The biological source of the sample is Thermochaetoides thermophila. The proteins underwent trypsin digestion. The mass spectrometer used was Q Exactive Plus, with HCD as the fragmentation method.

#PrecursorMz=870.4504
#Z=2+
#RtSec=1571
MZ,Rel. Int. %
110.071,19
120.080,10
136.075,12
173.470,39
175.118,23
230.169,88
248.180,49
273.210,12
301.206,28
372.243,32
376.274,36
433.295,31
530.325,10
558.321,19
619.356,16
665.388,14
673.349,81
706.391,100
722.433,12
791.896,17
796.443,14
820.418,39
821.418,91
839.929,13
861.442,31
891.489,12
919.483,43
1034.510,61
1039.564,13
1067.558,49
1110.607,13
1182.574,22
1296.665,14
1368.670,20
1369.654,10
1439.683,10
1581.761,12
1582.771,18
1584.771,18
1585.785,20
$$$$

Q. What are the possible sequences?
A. [TMT6plex]-AAWDFVN[Deamidated]SGEGK[TMT6plex] [0.99]

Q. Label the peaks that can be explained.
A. 120.080: imm(F) | 230.169: intact tag | 273.210: a1 | 301.206: b1 | 372.243: b2 | 376.274: y1 | 433.295: y2 | 530.325: a3 | 558.321: b3 | 619.356: y4 | 673.349: b4 | 706.391: y5 | 820.418: b5 | 821.418: y6 | 861.442: p-H2O++ | 891.489: a6 | 919.483: b6 | 1034.510: b7 | 1067.558: y8 | 1182.574: y9 | 1368.670: y10 | 1439.683: y11

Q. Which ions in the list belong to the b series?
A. b1, b2, b3, b4, b5, b6 and b7.

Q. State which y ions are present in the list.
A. y1, y2, y4, y5, y6, y8, y9, y10 and y11.

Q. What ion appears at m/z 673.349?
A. You are looking at b4 at m/z 673.349, which corresponds to the first 4 residues (AAWD), charge 1+.